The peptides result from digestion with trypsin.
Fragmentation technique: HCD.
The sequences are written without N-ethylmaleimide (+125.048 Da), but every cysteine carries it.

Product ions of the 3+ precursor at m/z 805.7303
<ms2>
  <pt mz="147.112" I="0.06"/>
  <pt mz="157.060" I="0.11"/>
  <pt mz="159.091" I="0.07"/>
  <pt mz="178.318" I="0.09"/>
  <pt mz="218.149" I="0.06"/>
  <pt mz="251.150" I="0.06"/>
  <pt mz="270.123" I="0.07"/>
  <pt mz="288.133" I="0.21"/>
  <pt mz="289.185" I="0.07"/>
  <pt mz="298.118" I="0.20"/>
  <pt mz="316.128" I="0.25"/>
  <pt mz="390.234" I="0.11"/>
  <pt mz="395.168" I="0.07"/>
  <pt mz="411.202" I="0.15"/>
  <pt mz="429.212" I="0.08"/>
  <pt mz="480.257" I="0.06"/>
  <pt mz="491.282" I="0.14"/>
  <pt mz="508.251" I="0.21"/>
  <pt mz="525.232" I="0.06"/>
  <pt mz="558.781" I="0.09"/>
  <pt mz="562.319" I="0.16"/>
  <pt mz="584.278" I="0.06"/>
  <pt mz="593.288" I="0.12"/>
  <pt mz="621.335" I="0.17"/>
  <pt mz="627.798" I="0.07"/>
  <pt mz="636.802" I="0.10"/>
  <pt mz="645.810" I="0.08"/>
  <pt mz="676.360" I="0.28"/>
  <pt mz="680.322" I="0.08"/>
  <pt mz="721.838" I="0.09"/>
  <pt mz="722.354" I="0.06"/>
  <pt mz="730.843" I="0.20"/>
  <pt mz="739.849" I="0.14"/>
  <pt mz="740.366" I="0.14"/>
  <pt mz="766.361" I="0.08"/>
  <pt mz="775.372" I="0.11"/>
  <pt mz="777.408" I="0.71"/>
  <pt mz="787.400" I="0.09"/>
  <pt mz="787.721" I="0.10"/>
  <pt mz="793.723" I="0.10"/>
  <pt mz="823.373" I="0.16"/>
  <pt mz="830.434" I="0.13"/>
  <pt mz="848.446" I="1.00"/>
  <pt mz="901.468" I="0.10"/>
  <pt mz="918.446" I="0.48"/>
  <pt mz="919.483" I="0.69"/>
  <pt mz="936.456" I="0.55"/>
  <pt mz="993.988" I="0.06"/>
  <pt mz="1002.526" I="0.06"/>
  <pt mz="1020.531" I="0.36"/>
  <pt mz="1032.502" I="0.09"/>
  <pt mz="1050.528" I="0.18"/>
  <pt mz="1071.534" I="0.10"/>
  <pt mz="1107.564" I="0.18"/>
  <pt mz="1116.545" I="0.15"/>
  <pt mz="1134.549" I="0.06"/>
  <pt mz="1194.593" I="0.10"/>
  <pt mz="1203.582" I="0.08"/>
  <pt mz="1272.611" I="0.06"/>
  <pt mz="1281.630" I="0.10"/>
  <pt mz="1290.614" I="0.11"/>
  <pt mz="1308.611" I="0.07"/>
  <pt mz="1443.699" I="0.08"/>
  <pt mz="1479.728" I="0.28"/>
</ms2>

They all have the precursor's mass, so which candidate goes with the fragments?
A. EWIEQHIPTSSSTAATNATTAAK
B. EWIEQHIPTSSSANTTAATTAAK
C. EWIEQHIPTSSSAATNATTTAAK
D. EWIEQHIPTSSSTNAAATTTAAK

A = EWIEQHIPTSSSTAATNATTAAK. How many b and y ions match? 24 for A, 20 for B, 20 for C and 20 for D.

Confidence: 0.99
Peak assignments: 147.112 y1 | 159.091 immonium W | 218.149 y2 | 251.150 int HI | 288.133 a2 | 289.185 y3 | 298.118 b2-H2O | 316.128 b2 | 390.234 y4 | 395.168 int EQH | 411.202 b3-H2O | 429.212 b3 | 491.282 y5 | 508.251 b8-H2O++ | 558.781 b9-H2O++ | 562.319 y6 | 645.810 b11-H2O++ | 676.360 y7 | 739.849 b13-H2O++ | 740.366 y16++ | 775.372 b14-H2O++ | 777.408 y8 | 823.373 b6 | 830.434 y9-H2O | 848.446 y9 | 901.468 y10-H2O | 918.446 b7-H2O | 919.483 y10 | 936.456 b7 | 993.988 y20++ | 1002.526 y11-H2O | 1020.531 y11 | 1050.528 y21++ | 1107.564 y12 | 1116.545 b9-H2O | 1134.549 b9 | 1194.593 y13 | 1203.582 b10-H2O | 1281.630 y14 | 1290.614 b11-H2O | 1308.611 b11 | 1479.728 y16